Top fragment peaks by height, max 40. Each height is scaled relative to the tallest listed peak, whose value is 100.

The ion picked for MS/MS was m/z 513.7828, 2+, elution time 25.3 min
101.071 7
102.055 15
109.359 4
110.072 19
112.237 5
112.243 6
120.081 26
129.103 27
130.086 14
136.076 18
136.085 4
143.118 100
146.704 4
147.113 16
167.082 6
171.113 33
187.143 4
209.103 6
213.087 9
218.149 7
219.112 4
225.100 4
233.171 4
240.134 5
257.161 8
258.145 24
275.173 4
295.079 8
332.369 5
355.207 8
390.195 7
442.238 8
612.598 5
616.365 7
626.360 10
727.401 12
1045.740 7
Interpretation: GIETIASHAK
Reliability: secure
Theoretical neutral mass: 1025.5506 Da | Bond coverage: 7 of 9 | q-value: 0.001 | Precursor neutral mass: 1025.551 Da | Order not shown by the fragments: G1-I2, I5-A6
Marked peaks: {"143.118": "a2", "171.113": "b2", "129.103": "y1-H2O", "110.072": "Imm-H", "147.113": "y1", "102.055": "Imm-E", "130.086": "y1-NH3", "727.401": "y7", "626.360": "y6", "355.207": "y3", "442.238": "y4", "218.149": "y2", "209.103": "internal HA"}

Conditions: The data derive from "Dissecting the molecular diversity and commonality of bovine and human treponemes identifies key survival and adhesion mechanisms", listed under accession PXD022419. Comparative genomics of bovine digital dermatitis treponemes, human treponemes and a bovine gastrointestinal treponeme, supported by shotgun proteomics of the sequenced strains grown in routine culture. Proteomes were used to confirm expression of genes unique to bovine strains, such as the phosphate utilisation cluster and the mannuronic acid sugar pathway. Sample conditions: organism: Treponema pedis; material: cell pellet. Digested with trypsin. Mass spectrometer used: Q Exactive.